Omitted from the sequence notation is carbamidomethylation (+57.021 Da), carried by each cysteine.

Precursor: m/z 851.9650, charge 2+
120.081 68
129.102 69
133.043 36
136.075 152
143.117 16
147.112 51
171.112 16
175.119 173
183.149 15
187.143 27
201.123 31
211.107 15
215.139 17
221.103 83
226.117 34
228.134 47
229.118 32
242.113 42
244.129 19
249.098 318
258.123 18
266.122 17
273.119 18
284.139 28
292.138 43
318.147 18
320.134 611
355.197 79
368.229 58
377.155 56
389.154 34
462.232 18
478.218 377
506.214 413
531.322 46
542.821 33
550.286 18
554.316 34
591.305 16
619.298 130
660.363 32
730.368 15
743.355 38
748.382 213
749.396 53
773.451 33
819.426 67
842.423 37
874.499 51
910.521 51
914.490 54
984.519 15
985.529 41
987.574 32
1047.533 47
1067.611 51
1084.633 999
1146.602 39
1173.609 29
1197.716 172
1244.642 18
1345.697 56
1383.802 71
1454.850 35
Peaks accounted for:
y1	175.119
LT-28 internal	187.143
LT internal	215.139
a2	221.103
KD internal	244.129
b2	249.098
AW internal	258.123
y2-17	273.119
a3	292.138
b3	320.134
a4	478.218
b4	506.214
y4	531.322
y9^2	542.821
PLTIE internal	554.316
a5	591.305
b5	619.298
y5	660.363
y6	773.451
y7	874.499
y8	987.574
y9-17	1067.611
y9	1084.633
y10	1197.716
y11	1383.802
Candidates, best first:
1. [Gln->pyro-Glu]-QHAWLPLTIEIKDR: confident, 99%
Modified residues: cyclisation to pyroglutamate on the N-terminus
Mass error: -2.8 ppm
Matched intensity: 68%
Bonds covered: 10 of 13
Protein match: T-cell leukemia/lymphoma protein 1A (TCL1A, P56279)
Position in protein: 31-44
Measured neutral mass: 1701.915 Da
Order not fixed by the main ion series: Q1-H2, I11-D13

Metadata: Sampled organism(s): Homo sapiens. Experimental condition: clinical group: rheumatoid arthritis; material: CD8+ T cells; treatment: tocilizumab; time: 4 months; method: LC-MS/MS Q Exactive. The protease used was trypsin. Fragmentation mode: HCD.